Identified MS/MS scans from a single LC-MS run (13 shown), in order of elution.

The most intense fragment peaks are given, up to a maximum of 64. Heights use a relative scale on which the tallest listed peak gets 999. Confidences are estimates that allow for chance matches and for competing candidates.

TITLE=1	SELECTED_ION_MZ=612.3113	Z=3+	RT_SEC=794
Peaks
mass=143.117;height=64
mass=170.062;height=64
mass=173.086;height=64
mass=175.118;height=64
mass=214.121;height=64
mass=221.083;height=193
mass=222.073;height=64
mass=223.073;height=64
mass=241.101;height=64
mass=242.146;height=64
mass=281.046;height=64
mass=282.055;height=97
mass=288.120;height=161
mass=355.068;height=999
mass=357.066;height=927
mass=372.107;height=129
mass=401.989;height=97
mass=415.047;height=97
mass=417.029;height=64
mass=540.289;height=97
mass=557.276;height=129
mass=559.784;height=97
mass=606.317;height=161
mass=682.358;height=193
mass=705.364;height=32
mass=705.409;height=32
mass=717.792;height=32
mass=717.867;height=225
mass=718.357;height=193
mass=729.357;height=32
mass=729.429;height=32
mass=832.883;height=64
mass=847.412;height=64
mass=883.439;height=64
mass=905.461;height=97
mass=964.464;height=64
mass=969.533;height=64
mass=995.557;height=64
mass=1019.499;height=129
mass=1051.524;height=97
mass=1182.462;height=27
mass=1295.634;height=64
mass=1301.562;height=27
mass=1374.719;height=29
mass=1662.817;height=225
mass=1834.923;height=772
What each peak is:
| m/z | ion |
|---|---|
| 175.12 | y1 +R |
| 540.29 | y4 +HVE |
| 557.28 | y9^2+ |
| 682.36 | y11^2+ +HI |
| 717.87 | y12^2+ +A |
| 1662.82 | y14 +DI |
| 288.12 | b3 +ATD |
| 1295.63 | b12 |
| 606.32 | precursor-H2O^3+ |
| 1834.92 | precursor |
Matches:
- ATDIAHIC(cam)GLKDHVER (90%)
Monoisotopic mass: 1833.9156 Da

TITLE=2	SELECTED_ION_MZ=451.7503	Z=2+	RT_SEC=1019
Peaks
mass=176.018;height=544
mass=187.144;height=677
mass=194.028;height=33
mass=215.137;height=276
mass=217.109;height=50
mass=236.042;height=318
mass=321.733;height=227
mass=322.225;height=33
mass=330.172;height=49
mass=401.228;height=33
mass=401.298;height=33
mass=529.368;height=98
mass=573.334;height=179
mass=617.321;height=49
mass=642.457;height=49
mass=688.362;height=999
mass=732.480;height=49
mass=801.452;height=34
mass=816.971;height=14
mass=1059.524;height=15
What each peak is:
| m/z | ion |
|---|---|
| 573.33 | y5 |
| 688.36 | y6 +D |
| 801.45 | y7 +I |
| 401.23 | y7^2+ |
| 215.14 | b2 +TI |
| 330.17 | b3 +D |
| 187.14 | a2 |
Matches:
- TIDGDLLR (90%)
Monoisotopic mass: 901.4869 Da

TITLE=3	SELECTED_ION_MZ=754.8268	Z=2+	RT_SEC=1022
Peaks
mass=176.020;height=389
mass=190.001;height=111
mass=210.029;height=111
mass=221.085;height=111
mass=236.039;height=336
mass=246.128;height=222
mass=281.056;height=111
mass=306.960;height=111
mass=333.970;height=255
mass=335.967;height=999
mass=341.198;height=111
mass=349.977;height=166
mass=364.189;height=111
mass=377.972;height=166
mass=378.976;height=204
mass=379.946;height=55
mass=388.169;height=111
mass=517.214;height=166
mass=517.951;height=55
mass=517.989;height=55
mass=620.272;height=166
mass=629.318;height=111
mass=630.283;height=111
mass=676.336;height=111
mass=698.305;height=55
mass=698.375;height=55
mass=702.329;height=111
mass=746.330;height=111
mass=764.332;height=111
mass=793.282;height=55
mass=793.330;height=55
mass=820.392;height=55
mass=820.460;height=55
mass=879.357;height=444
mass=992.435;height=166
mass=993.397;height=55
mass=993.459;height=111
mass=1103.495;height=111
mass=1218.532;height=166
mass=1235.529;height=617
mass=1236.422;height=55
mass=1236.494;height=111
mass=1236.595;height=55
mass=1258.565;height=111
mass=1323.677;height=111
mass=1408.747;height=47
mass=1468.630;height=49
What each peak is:
| m/z | ion |
|---|---|
| 620.27 | y5 |
| 764.33 | y7 +GS |
| 879.36 | y8 +D |
| 992.44 | y9 +L |
| 1235.53 | y11 +NE |
| 388.17 | b3 +C(cam)IN |
| 517.21 | b4 +E |
| 630.28 | b5 +L |
| 746.33 | y7-H2O |
| 1103.50 | y10-H2O |
| 246.13 | a2 |
Matches:
- C(cam)INELDGSLC(cam)DGR (99%)
Monoisotopic mass: 1507.6395 Da

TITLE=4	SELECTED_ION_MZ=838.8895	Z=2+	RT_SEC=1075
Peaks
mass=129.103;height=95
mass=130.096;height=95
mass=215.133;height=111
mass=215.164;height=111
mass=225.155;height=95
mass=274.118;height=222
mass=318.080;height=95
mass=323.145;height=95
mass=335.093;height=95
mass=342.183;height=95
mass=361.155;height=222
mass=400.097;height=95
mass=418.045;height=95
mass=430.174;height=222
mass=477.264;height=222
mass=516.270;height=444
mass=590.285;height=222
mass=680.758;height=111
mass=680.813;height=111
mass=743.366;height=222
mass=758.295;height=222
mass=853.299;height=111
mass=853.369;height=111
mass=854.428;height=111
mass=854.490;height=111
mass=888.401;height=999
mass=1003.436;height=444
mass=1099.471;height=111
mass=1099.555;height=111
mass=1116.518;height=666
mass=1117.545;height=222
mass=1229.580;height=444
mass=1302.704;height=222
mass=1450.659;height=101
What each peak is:
| m/z | ion |
|---|---|
| 888.40 | y8 |
| 1003.44 | y9 +D |
| 1116.52 | y10 +L |
| 1229.58 | y11 +L |
| 274.12 | b2 +LC(cam) |
| 361.16 | b3 +S |
| 1099.47 | y10-NH3 |
| 430.17 | b4-H2O |
Matches:
- LC(cam)SSLLDPSNPGTC(cam)R (90%)
Monoisotopic mass: 1675.7658 Da

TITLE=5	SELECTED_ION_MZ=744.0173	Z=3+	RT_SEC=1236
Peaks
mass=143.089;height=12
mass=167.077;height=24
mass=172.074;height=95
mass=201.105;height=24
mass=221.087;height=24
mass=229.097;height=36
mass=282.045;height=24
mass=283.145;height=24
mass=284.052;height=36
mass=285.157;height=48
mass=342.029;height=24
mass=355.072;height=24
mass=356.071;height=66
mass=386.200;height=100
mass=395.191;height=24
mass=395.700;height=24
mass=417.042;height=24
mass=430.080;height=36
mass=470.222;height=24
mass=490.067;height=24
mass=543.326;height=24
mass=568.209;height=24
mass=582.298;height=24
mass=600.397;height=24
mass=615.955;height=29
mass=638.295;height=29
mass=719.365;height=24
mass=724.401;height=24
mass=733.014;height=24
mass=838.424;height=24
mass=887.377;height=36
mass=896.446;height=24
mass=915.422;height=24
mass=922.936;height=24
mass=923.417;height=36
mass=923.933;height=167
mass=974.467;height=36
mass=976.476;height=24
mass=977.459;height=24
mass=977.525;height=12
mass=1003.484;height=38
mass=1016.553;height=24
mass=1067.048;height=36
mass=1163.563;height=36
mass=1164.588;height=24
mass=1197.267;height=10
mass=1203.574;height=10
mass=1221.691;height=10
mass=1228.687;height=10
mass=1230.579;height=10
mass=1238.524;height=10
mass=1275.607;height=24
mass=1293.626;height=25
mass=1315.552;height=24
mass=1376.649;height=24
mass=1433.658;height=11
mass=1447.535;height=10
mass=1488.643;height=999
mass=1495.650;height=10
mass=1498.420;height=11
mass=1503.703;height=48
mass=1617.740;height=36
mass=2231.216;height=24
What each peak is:
| m/z | ion |
|---|---|
| 582.30 | y4 |
| 719.37 | y5 +H |
| 976.48 | y7 +EQ |
| 922.94 | y15^2+ |
| 172.07 | b2 +GN |
| 285.16 | b3 +L |
| 386.20 | b4 +T |
| 283.15 | y4-NH3^2+ |
Matches:
- GNLTPMNPNESVEQHIYMR (90%)
Monoisotopic mass: 2229.0307 Da

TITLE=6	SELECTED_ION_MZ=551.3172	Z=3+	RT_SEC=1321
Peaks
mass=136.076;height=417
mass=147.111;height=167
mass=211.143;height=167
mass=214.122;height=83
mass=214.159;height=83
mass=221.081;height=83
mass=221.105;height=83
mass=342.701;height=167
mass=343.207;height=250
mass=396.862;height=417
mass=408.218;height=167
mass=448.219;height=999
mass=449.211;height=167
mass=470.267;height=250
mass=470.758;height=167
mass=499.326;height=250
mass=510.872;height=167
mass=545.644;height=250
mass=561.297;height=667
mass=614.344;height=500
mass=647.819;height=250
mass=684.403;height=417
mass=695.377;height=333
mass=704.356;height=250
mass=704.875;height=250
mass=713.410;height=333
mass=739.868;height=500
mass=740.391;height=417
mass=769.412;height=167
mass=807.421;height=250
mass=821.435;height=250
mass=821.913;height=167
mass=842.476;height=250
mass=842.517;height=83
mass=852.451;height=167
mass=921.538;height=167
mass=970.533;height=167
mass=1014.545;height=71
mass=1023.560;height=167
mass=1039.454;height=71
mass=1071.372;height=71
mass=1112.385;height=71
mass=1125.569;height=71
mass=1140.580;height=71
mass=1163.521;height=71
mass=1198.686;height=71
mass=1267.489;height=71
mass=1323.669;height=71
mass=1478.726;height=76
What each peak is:
| m/z | ion |
|---|---|
| 684.40 | y6 |
| 342.70 | y6^2+ |
| 842.48 | y8 +TG |
| 470.27 | y9^2+ +P |
| 499.33 | b5 |
| 614.34 | b6 +D |
| 713.41 | b7 +V |
| 545.64 | precursor-NH3^3+ |
Matches:
- TGKIVDVPTGPELLGR (90%)
Monoisotopic mass: 1650.9305 Da

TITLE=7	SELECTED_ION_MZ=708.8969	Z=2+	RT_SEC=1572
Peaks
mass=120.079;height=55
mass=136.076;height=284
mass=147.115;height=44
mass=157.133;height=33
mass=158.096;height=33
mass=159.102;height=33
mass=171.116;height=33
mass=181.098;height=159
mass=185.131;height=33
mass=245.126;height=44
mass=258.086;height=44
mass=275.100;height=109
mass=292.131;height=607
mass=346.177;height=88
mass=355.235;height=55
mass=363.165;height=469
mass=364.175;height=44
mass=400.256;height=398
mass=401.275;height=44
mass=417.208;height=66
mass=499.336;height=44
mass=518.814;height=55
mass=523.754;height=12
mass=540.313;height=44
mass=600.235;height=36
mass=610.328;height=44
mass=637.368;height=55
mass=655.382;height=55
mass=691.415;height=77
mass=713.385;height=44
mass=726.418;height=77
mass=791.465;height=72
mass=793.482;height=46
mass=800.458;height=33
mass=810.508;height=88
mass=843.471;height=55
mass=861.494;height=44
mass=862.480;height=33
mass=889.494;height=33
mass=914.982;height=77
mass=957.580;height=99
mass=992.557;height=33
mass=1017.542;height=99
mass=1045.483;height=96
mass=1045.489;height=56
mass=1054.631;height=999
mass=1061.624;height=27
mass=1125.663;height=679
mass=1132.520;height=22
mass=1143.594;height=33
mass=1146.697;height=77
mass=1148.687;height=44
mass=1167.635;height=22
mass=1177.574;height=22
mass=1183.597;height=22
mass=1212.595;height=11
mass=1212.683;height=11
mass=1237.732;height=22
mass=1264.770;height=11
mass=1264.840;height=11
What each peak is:
| m/z | ion |
|---|---|
| 147.12 | y1 +K |
| 400.26 | y4 +PGV |
| 355.24 | y7^2+ +PLV |
| 810.51 | y8 +T |
| 957.58 | y9 +F |
| 1054.63 | y10 +P |
| 1125.66 | y11 +A |
| 292.13 | b2 +YQ |
| 363.17 | b3 +A |
| 1017.54 | b9 |
| 793.48 | y8-NH3 |
| 518.81 | y10-H2O^2+ |
| 275.10 | b2-NH3 |
| 245.13 | int(PF) |
| 346.18 | int(PFT) |
| 655.38 | int(PFTPLV) |
| 120.08 | imm F |
| 136.08 | imm Y |
Matches:
- YQAPFTPLVPGVK (99%)
Monoisotopic mass: 1415.7813 Da

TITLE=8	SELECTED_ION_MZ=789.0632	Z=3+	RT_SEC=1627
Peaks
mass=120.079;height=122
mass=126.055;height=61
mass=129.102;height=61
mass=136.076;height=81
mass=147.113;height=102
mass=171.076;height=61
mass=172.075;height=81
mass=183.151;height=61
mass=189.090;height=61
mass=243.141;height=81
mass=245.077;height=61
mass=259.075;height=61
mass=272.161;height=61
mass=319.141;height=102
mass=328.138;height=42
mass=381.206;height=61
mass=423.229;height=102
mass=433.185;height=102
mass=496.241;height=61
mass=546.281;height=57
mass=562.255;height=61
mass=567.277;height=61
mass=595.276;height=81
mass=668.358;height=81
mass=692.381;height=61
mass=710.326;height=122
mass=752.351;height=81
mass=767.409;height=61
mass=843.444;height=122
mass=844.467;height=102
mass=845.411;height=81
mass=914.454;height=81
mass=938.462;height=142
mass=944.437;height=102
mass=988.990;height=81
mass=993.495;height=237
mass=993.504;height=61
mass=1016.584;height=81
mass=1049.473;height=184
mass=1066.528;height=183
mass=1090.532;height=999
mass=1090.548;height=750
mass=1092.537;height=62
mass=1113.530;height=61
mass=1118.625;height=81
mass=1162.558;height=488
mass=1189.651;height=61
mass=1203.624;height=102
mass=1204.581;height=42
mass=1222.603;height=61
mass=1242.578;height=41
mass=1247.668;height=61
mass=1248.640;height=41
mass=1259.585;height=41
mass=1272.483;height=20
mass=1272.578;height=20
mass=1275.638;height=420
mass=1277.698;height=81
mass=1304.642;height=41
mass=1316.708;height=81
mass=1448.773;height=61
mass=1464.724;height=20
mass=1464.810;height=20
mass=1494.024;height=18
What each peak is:
| m/z | ion |
|---|---|
| 147.11 | y1 +K |
| 381.21 | y3 +YA |
| 496.24 | y4 +D |
| 567.28 | y5 +A |
| 993.50 | y9 |
| 1090.55 | y10 +P |
| 1203.62 | y11 +I |
| 1316.71 | y12 +I |
| 172.08 | b2 +NG |
| 319.14 | b3 +F |
| 433.19 | b4 +N |
| 1049.47 | b9 |
| 1162.56 | b10 +I |
| 1275.64 | b11 +I |
| 129.10 | y1-H2O |
| 245.08 | int(DE) |
| 272.16 | int(VTA) |
| 120.08 | imm F |
| 136.08 | imm Y |
Matches:
- NGFNPDEKFIIPPEVTADYAK (99%)
Monoisotopic mass: 2364.1638 Da

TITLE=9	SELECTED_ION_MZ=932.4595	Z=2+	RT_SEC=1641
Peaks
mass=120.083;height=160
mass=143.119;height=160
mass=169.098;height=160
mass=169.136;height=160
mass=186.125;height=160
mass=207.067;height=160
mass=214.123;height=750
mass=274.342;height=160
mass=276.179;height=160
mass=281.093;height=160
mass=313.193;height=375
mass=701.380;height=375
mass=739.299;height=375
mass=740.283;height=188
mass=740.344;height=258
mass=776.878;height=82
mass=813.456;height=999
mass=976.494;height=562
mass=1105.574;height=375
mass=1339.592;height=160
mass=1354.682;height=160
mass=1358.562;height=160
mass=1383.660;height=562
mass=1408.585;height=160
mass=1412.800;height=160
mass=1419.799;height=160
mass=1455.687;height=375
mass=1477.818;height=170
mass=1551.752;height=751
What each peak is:
| m/z | ion |
|---|---|
| 813.46 | y7 |
| 1105.57 | y9 +EY |
| 1383.66 | y11 +DY |
| 1551.75 | y13 +PA |
| 214.12 | b2 +VN |
| 313.19 | b3 +V |
| 186.13 | a2 |
| 169.10 | int(PA) |
| 739.30 | int(PADYEY) |
Matches:
- VNVPADYEYPEDILAR (90%)
Monoisotopic mass: 1862.9050 Da

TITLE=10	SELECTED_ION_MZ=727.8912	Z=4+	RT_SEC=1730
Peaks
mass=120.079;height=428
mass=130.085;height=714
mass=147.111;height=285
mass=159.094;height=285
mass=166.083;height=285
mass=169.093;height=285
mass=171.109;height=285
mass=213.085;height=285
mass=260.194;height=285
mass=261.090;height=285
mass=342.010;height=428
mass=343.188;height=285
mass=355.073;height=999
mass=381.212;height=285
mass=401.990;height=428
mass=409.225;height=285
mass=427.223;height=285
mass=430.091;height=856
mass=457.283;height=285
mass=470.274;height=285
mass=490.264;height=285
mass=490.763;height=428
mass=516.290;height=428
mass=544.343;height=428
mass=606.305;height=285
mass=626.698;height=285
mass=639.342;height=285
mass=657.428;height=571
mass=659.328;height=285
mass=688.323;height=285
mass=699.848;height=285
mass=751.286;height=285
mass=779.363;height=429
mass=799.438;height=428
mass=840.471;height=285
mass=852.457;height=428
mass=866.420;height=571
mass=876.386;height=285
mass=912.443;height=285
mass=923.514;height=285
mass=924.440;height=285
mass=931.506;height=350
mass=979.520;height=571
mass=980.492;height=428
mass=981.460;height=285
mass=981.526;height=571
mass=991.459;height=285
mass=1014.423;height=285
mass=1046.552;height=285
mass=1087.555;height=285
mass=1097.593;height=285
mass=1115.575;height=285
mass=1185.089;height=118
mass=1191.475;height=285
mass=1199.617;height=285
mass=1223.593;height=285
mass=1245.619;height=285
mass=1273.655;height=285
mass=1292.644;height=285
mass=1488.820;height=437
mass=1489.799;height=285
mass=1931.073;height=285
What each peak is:
| m/z | ion |
|---|---|
| 147.11 | y1 +K |
| 260.19 | y2 +I |
| 544.34 | y5 +GNL |
| 657.43 | y6 +I |
| 931.51 | y8 +NC(cam) |
| 1488.82 | y13 |
| 866.42 | b7 |
| 979.52 | b8 +L |
| 490.26 | b8^2+ |
| 1292.64 | b11 +PSE |
| 1046.55 | b18^2+ |
| 130.09 | y1-NH3 |
| 457.28 | int(PLFV) |
| 120.08 | imm F |
| 159.09 | imm W |
Matches:
- VHDRWTALPSEKPLFVTNC(cam)IGNLIK (90%)
Monoisotopic mass: 2907.5429 Da

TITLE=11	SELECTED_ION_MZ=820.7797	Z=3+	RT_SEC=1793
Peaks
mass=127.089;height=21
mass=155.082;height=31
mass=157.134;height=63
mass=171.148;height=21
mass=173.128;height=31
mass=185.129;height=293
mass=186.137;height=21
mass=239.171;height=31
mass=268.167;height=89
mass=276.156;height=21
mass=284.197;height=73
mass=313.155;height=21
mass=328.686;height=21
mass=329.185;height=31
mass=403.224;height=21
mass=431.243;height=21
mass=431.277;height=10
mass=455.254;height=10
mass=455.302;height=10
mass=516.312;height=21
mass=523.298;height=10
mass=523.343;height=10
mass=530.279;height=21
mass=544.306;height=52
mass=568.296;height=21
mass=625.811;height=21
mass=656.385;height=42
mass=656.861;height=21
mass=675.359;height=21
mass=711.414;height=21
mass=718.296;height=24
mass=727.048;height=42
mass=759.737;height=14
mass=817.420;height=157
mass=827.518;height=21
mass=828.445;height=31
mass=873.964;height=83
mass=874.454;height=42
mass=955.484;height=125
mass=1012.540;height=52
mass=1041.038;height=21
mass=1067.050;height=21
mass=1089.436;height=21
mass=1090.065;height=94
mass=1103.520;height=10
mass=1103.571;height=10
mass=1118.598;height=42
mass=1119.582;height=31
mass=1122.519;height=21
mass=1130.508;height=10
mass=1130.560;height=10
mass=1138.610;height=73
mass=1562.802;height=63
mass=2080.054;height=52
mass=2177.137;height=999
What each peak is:
| m/z | ion |
|---|---|
| 656.39 | y6 |
| 328.69 | y6^2+ |
| 828.45 | y8 +AT |
| 1562.80 | y14 |
| 817.42 | y15^2+ +A |
| 873.96 | y16^2+ +L |
| 955.48 | y17^2+ +Y |
| 2080.05 | y19 +GL |
| 2177.14 | y20 +P |
| 1138.61 | y21^2+ +V |
| 185.13 | b2 +AL |
| 284.20 | b3 +V |
| 827.52 | b8 |
| 455.25 | y9-H2O^2+ |
| 157.13 | a2 |
| 127.09 | int(PG-CO) |
| 155.08 | int(PG) |
| 268.17 | int(PGL) |
Matches:
- ALVPGLYLASNYRDVATPELAAR (90%)
Monoisotopic mass: 2459.3173 Da

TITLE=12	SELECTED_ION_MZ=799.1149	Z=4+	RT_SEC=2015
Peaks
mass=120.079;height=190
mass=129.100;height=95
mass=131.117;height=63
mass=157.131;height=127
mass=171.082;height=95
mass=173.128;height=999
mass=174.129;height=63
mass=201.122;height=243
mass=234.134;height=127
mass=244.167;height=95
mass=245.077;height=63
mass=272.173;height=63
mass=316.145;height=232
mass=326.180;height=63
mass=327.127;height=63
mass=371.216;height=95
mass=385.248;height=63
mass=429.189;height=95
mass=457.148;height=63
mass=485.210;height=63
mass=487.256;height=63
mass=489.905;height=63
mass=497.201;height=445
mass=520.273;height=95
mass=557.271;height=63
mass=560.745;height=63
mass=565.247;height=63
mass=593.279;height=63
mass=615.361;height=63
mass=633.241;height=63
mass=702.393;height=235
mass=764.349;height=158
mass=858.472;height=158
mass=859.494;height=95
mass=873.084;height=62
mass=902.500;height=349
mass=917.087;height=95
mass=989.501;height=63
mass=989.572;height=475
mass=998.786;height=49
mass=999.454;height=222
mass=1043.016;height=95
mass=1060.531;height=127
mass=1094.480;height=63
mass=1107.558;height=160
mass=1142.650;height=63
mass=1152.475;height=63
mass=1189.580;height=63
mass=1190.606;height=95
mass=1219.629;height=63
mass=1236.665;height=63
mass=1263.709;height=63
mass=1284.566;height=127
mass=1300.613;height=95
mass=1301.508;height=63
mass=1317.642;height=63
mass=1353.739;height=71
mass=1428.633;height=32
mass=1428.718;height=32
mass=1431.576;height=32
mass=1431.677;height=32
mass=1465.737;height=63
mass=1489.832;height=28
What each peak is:
| m/z | ion |
|---|---|
| 702.39 | y6 |
| 858.47 | y8 +GV |
| 487.26 | y9^2+ +D |
| 1060.53 | y10 +S |
| 1189.58 | y11 +E |
| 1317.64 | y12 +Q |
| 201.12 | b2 +SI |
| 316.15 | b3 +D |
| 129.10 | y1-H2O |
| 1300.61 | y12-NH3 |
| 429.19 | b4-H2O |
| 173.13 | a2 |
| 120.08 | imm F |
Matches:
- SIDMMGDC(cam)IQHVNDLFQESDGVHAFISK (90%)
Monoisotopic mass: 3192.4315 Da

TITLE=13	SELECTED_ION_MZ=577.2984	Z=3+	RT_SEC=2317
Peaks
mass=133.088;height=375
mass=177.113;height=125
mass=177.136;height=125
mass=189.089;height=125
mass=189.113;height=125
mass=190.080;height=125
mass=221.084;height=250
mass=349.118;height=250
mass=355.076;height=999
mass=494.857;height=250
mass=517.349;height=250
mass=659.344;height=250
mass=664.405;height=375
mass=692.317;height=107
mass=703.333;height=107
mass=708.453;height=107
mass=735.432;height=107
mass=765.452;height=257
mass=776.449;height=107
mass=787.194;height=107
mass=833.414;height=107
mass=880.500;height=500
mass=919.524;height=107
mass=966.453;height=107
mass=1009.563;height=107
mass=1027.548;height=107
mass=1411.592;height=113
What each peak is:
| m/z | ion |
|---|---|
| 664.41 | y6 |
| 765.45 | y7 +T |
| 1027.55 | y9 +FD |
| 189.09 | b2 +TS |
| 349.12 | b3 +C(cam) |
Matches:
- TSC(cam)LQLFDTFVTLGK (90%)
Monoisotopic mass: 1728.8757 Da

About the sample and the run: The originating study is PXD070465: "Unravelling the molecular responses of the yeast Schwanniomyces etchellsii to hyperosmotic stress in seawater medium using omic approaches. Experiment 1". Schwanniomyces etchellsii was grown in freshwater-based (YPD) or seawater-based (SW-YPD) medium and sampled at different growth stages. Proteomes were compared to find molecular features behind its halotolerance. Sample details: organism: Schwanniomyces etchellsii; strain: CECT 11406; material: yeast cells. Digestion was done with trypsin. Measured on TripleTOF 6600+.